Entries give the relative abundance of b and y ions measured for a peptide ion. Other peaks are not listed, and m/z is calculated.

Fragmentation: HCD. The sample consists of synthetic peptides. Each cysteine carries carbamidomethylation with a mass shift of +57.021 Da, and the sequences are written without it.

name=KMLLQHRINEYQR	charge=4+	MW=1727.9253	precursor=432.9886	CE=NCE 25
m/z  Relative  ion
175.1190  16  y1
303.1775  33  y2
303.1813  33  b7 3+
372.5284  12  y8 3+
373.2268  7  b3
378.8903  7  b9 3+
421.9045  9  b10 3+
466.2408  16  y3
486.3109  13  b4
489.7594  19  y7 2+
490.6039  31  y11 3+
534.2841  100  y12 3+
558.2889  86  y8 2+
622.3182  24  y9 2+
632.3531  15  b10 2+
678.8602  13  y10 2+

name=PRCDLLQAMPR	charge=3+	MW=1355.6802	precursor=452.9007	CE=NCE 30
m/z  Relative  ion
175.1190  12  y1
254.1611  5  b2
265.1130  58  b4 2+
272.1717  31  y2
301.6576  1  y5 2+
321.6550  12  b5 2+
378.1971  4  b6 2+
403.2122  19  y3
414.1918  2  b3
442.2263  3  b7 2+
474.2493  85  y4
529.2188  84  b4
602.3079  83  y5
642.3028  100  b5
715.3920  10  y6
755.3868  35  b6
883.4454  3  b7
954.4825  1  b8

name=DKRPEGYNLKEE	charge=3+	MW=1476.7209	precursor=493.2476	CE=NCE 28
m/z  Relative  ion
148.0604  100  y1
200.6188  13  b3 2+
244.1292  6  b2
259.6447  4  y4 2+
277.1030  32  y2
313.6665  26  b5 2+
316.6661  11  y5 2+
342.1772  16  b6 2+
398.1978  9  y6 2+
400.2303  25  b3
405.1980  72  y3
423.7089  67  b7 2+
480.7303  80  b8 2+
518.2820  62  y4
537.2723  74  b9 2+
539.7562  20  y9 2+
601.3198  48  b10 2+
617.8068  63  y10 2+
626.3256  15  b5
632.3250  69  y5
665.8411  50  b11 2+
681.8542  6  y11 2+
683.3471  20  b6
795.3883  5  y6
846.4105  18  b7
852.4098  9  y7
960.4534  19  b8
981.4524  2  y8
1073.5375  23  b9
1078.5051  2  y9

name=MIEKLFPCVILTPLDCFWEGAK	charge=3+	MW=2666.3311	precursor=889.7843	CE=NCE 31
m/z  Relative  ion
147.1128  14  y1
245.1318  28  b2
275.1714  24  y3
374.1744  12  b3
404.2140  19  y4
430.2409  5  b7 2+
502.2694  11  b4
510.2563  22  b8 2+
559.7905  25  b9 2+
590.2933  33  y5
611.7817  46  y10 2+
615.3535  28  b5
662.3055  7  y11 2+
737.3617  15  y6
762.4219  49  b6
775.3896  8  y13 2+
859.4746  8  b7
897.3923  22  y7
1012.4193  29  y8
1019.5052  25  b8
1039.5298  10  b17 2+
1118.5737  45  b9
1125.5034  13  y9
1222.5562  100  y10
1231.6577  14  b10
1323.6038  30  y11
1436.6879  18  y12
1549.7720  5  y13

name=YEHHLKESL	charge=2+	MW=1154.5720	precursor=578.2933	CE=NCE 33
m/z  Relative  ion
110.0706  68  imm H
132.1019  40  y1
219.1339  74  y2
293.1132  20  b2
348.1765  8  y3
363.7109  14  y6 2+
404.7086  20  b6 2+
430.1721  71  b3
432.2403  100  y7 2+
469.2299  38  b7 2+
476.2715  52  y4
496.7616  11  y8 2+
512.7460  49  b8 2+
567.2310  48  b4
589.3555  35  y5
680.3151  55  b5
726.4145  76  y6
808.4100  15  b6
863.4734  27  y7
937.4526  15  b7
992.5160  8  y8

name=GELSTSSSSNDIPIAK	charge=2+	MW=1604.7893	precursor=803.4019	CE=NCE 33
m/z  Relative  ion
147.1128  6  y1
187.0713  21  b2
218.1499  20  y2
300.1554  11  b3
331.2340  2  y3
387.1874  7  b4
428.2867  100  y4
488.2351  1  b5
541.3708  11  y5
575.2672  1  b6
656.3978  3  y6
770.4407  4  y7
857.4727  8  y8
944.5048  10  y9
1031.5367  13  y10
1118.5688  15  y11
1219.6165  10  y12
1306.6486  9  y13

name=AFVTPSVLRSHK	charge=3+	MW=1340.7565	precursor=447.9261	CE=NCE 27
m/z  Relative  ion
147.1128  4  y1
219.1128  27  b2
284.1717  1  y2
318.1812  3  b3
370.2323  1  y6 2+
371.2037  1  y3
413.7483  3  y7 2+
419.2289  1  b4
462.2747  100  y8 2+
486.2873  1  b9 2+
512.7985  57  y9 2+
527.3049  2  y4
562.3328  48  y10 2+
635.8669  5  y11 2+
640.3889  4  y5
739.4573  2  y6
826.4894  5  y7
923.5421  16  y8
1024.5898  1  y9